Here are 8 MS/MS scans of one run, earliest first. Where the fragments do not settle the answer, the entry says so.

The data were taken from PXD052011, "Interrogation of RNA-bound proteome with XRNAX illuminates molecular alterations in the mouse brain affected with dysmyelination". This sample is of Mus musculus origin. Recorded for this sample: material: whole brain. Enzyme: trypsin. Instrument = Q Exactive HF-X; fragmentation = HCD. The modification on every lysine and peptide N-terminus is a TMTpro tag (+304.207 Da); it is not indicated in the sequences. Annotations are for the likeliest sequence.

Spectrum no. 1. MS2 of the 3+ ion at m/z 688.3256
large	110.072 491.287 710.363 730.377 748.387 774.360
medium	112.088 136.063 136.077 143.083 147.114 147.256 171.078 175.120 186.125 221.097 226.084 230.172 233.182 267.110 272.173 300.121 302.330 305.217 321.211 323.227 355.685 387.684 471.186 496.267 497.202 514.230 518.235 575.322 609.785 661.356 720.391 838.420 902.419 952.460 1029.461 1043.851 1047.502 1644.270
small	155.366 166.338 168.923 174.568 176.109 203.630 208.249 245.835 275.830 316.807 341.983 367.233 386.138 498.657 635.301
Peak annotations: y_1+ (175.120), y_2+ (272.173), y_7+ (774.360), y_7++ (387.684), y_9+ (902.419), b_2+ (491.287), b_4+ (661.356), b_5+ (748.387), b_8+ (1047.502), y_7-CH4SO+ (710.363), y_7-CH4SO++ (355.685), y_9-CH4SO+ (838.420), y_10-CH4SO+ (952.460), b_5-H2O+ (730.377), a_5+ (720.391), internal EP(+15.99)G (300.121), internal P(+15.99)GENG (471.186), R-NH3 immonium (112.088), whole tag (305.217)
Proposed sequence: GEP(+15.99)GSP(+15.99)GENGAP(+15.99)GQM(+15.99)GPR
Probability correct: 0.40
Next best: none found
Measured neutral mass: 2061.955 Da

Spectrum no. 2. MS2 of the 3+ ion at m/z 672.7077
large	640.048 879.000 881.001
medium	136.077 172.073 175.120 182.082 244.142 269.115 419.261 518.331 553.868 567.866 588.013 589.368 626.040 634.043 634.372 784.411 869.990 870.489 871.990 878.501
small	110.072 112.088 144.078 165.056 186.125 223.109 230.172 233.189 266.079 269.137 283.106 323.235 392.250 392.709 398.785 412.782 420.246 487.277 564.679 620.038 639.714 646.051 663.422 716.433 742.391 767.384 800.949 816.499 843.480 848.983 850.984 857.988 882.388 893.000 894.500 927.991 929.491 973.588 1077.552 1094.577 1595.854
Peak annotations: y_1+ (175.120), y_7+ (882.388), b_1+ (392.250), b_2++ (412.782), b_4++ (518.331), b_5++ (567.866), b_8++ (716.433), y_2-H3PO4+ (244.142), y_4-H3PO4+ (487.277), y_7-H3PO4+ (784.411), y_7-H3PO4++ (392.709), y_10-H3PO4+ (1094.577), precursor-H3PO4+++ (640.048), R-NH3 immonium (112.088)
Proposed sequence: SKPNVPAESRS(+79.97)R
Probability correct: 0.80
Next best: SKPNVPAES(+79.97)RSR (confidence 0.20)
Measured neutral mass: 2015.101 Da

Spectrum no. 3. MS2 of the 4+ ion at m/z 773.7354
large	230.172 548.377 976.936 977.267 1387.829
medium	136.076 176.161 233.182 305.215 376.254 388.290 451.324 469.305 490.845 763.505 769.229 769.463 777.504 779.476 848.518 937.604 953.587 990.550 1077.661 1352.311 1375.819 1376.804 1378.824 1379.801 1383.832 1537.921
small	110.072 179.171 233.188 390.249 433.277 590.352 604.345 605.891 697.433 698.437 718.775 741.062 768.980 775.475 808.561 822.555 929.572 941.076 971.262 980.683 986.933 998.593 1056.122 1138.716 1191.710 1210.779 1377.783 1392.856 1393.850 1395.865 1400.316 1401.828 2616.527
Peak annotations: y_1+ (451.324), y_2+ (548.377), y_3+ (980.683), y_3++ (490.845), y_5+ (1210.779), y_5++ (605.891), y_8+ (1537.921), y_8++ (769.463), y_11++ (1077.661), y_11+++ (718.775), b_1+ (376.254), b_2+ (808.561), b_3+ (937.604), b_3++ (469.305), b_6++ (777.504), b_9++ (941.076), b_11++ (1056.122), b_12+++ (848.518), precursor-H2O++++ (768.980), precursor-NH3++++ (769.229), internal PTETEK (990.550), whole tag (305.215)
Proposed sequence: AKEPSKPTETEKPK as its M+1 isotope
Probability correct: 0.99
Next best: none found
Theoretical neutral mass: 3089.8767 Da
Measured neutral mass: 3090.912 Da (M+1 peak)

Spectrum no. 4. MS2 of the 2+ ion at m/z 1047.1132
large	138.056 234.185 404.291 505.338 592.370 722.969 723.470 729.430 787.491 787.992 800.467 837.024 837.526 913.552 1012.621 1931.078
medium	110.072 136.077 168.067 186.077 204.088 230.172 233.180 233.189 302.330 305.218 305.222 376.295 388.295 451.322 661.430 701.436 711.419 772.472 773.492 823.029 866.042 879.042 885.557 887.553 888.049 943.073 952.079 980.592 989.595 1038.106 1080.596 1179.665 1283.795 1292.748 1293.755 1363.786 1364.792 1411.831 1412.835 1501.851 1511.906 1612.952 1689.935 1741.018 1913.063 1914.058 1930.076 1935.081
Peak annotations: y_7+ (1080.596), y_8+ (1179.665), y_9+ (1292.748), y_10+ (1363.786), b_1+ (404.291), b_2+ (505.338), b_3+ (592.370), b_4+ (729.430), b_5+ (800.467), b_6+ (913.552), b_7+ (1012.621), b_8++ (722.969), b_9++ (787.491), b_10++ (837.024), b_11++ (887.553), b_4-H2O+ (711.419), b_11-NH3++ (879.042), b_12-NH3++ (943.073), a_1+ (376.295), a_4+ (701.436), a_5+ (772.472), a_6+ (885.557), precursor-NH3++ (1038.106), internal VKE (661.430), H immonium (110.072), whole tag (305.218), b_8++ 13C (723.470), b_9++ 13C (787.992), b_10++ 13C (837.526), b_11++ 13C (888.049), y_9+ 13C (1293.755), y_10+ 13C (1364.792)
Proposed sequence: VTSHAIVKEVTQGD as its M+1 isotope
Probability correct: 0.98
Next best: none found
Theoretical neutral mass: 2091.1821 Da
Measured neutral mass: 2092.212 Da (M+1 peak)

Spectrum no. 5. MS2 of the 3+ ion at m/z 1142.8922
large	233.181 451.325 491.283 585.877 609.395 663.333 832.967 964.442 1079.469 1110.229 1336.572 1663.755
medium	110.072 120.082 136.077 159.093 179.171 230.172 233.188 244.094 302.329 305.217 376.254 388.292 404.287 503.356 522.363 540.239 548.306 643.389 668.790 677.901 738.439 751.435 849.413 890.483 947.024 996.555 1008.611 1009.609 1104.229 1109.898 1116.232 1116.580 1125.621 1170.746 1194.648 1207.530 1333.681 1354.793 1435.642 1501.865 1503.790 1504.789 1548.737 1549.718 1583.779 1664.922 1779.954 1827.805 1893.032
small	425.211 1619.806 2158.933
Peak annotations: y_1+ (451.325), b_6+ (849.413), b_7+ (964.442), b_8+ (1079.469), Y immonium (136.077), whole tag (305.217)
Proposed sequence: SGAAEEDDSGVEVYYREGEDEVGEPK as its M+2 isotope
Probability correct: 0.45
Next best: none found
Measured neutral mass: 3425.655 Da (M+2 peak)

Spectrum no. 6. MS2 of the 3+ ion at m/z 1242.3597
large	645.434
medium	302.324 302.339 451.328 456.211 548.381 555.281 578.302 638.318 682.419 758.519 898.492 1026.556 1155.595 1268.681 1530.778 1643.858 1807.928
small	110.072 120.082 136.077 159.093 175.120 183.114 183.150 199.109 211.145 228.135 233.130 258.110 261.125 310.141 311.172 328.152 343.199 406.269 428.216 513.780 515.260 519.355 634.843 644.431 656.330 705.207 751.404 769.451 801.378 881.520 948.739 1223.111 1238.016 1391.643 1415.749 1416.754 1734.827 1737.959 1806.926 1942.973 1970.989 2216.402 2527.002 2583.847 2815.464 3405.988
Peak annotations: y_1+ (451.328), y_2+ (548.381), y_3+ (645.434), y_4+ (758.519), b_1+ (406.269), b_2+ (519.355), b_3+ (682.419), b_4+ (769.451), b_5+ (898.492), b_6+ (1026.556), b_7+ (1155.595), b_8+ (1268.681), b_9+ (1415.749), b_10+ (1530.778), b_11+ (1643.858), b_12+ (1806.926), internal LP-CO (183.150), internal PT (199.109), internal LP (211.145), internal QV (228.135), internal YP-CO (233.130), internal EQ (258.110), internal YP (261.125), internal PTE-H2O (310.141), internal PTE (328.152), internal TIQ (343.199), internal PTEQ (456.211), internal PTEQV (555.281), internal PTEQVT (656.330), F immonium (120.082), Y immonium (136.077), b_9+ 13C (1416.754), b_12+ 13C (1807.928)
Proposed sequence: TIYSEQEIFDIYYPTEQVTIQVLPPK as its M+2 isotope
Probability correct: 0.95
Next best: none found
Theoretical neutral mass: 3721.9992 Da
Measured neutral mass: 3724.057 Da (M+2 peak)

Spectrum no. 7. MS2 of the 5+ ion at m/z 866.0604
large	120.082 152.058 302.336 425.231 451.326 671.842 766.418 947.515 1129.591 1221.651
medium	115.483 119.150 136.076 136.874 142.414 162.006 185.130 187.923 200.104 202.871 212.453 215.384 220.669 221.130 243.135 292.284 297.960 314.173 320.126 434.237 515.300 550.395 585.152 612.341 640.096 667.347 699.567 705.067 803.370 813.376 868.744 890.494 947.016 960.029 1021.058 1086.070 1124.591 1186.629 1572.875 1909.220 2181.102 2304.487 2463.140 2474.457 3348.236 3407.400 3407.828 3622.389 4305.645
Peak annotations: y_1+ (451.326), y_2+ (550.395), y_13++ (947.016), y_15++ (1086.070), y_16++ (1129.591), y_18++ (1221.651), b_4+ (667.347), b_5+ (766.418), internal AIE (314.173), F immonium (120.082), y_13++ 13C (947.515)
Proposed sequence: GM(+15.99)GTVTFEQAIEAVQAISMFNGQFLFDRPMHVK as its M+2 isotope
Probability correct: 0.85
Next best: none found
Theoretical neutral mass: 4323.2140 Da
Measured neutral mass: 4325.266 Da (M+2 peak)

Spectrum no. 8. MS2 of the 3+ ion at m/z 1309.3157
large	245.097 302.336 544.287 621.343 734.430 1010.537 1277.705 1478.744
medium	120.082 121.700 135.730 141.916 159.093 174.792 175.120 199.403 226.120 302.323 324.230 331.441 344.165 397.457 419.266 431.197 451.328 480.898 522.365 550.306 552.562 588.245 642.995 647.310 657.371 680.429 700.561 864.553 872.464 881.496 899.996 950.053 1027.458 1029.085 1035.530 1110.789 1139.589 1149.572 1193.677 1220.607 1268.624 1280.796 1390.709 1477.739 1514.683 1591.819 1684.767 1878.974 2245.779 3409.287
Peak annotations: y_1+ (175.120), y_5+ (544.287), y_6+ (657.371), y_8+ (872.464), y_9+ (1035.530), y_10+ (1149.572), y_11+ (1220.607), y_13+ (1390.709), y_14+ (1477.739), b_1+ (419.266), b_2+ (550.306), b_3+ (621.343), b_4+ (734.430), b_5+ (881.496), b_6+ (1010.537), b_7+ (1139.589), b_8+ (1268.624), b_10+ (1514.683), b_12-H2O+ (1684.767), internal PQ (226.120), internal PM(+15.99) (245.097), internal PM(+15.99)V (344.165), internal SPM(+15.99)V (431.197), F immonium (120.082), y_14+ 13C (1478.744)
Proposed sequence: NMALFEEEMDTSPM(+15.99)VSSLLSGLANYTNLPQGSR as its M+3 isotope
Probability correct: 0.85
Next best: NMALFEEEMDTSP(+15.99)MVSSLLSGLANYTNLPQGSR as its M+3 isotope (confidence 0.10)
Theoretical neutral mass: 3921.8759 Da
Measured neutral mass: 3924.925 Da (M+3 peak)